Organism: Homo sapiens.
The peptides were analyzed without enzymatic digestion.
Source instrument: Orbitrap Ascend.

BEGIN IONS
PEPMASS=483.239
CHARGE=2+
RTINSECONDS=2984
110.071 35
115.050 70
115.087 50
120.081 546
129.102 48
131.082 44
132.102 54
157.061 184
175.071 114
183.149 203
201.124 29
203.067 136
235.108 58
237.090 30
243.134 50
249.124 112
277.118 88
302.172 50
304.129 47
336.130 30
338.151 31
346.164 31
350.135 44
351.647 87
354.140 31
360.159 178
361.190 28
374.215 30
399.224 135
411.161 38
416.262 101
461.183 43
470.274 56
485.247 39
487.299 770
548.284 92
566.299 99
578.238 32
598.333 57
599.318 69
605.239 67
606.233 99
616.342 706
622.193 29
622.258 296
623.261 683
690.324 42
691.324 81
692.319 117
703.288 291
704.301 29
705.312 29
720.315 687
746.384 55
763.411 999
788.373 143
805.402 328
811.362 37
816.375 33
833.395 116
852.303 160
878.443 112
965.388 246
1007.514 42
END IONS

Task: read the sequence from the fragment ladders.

The precursor has m/z 483.239 and charge 2+, which gives a neutral mass of 964.463 Da.

Series: y; read from: C-terminus; start: water plus a proton (19.018):
y1 132.102: +113.084 = L/I
y3 416.262: +284.160 = a gap that may be Q + R (this step gives no order)
y4 487.299: +71.037 = A
y5 616.342: +129.043 = E
y6 763.411: +147.069 = F
y7 878.443: +115.032 = D
Delta mass, final y ion to intact peptide (MH+): 87.03 = S

The b series goes from the N-terminus, and its starting value is a proton (1.007):
b2 203.067: +202.060 = a gap that may be A + M, or C + V, or D + S (this step gives no order)
b3 350.135: +147.068 = F

That gives SDFEA(284.160 Da)L; these steps do not settle the rest. L stands for leucine or isoleucine, which have the same mass.

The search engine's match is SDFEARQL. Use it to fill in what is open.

284.160 Da is RQ, whose residues add up to 284.160.
The peptide's calculated mass is 964.461 Da.

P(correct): 0.99
Fragment matches: imm(F) at 120.081, y1 at 132.102, a2 at 175.071, b2 at 203.067, y2-NH3 at 243.134, internal-FE-CO at 249.124, internal-FE at 277.118, b3 at 350.135, y3 at 416.262, y4-NH3 at 470.274, internal-EARQ at 485.247, y4 at 487.299, y5-H2O at 598.333, y5-NH3 at 599.318, y5 at 616.342, y6-NH3 at 746.384, y6 at 763.411, y7 at 878.443